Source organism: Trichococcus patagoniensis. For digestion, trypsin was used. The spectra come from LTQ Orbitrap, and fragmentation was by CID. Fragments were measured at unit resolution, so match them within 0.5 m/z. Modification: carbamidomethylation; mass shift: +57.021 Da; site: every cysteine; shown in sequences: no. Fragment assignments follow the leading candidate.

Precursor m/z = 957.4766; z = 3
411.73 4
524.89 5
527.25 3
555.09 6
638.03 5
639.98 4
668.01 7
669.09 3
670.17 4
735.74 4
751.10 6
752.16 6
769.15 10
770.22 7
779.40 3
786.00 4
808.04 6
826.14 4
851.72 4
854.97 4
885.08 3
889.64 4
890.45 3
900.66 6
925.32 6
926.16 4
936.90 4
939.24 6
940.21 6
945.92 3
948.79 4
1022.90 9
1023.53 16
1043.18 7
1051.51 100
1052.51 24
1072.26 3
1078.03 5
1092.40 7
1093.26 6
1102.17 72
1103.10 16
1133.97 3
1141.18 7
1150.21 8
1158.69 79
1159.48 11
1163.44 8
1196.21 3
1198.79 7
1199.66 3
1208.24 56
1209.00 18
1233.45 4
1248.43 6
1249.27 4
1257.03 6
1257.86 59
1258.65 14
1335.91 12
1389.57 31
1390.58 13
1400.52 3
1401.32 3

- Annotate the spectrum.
  1092.40 y(9), 1163.44 y(10), 735.74 y(13)(2+), 1022.90 y(18)(2+), 1051.51 y(19)(2+), 1102.17 y(20)(2+), 1158.69 y(21)(2+), 1208.24 y(22)(2+), 1257.86 y(23)(2+), 1335.91 y(25)(2+), 555.09 b(6), 769.15 b(8), 1400.52 b(14), 1233.45 b(24)(2+), 1150.21 y(21)-17(2+), 939.24 b(10)-18, 1401.32 b(14) isotope

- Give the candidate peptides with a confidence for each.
  1) AEGVVVLTGMNTEVGHIANM[Oxidation]LQNAEEK, 99%

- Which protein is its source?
  P-type Ca(2+) transporter (C8U37_10563, A0A2T5IMW7), residues 210 to 236.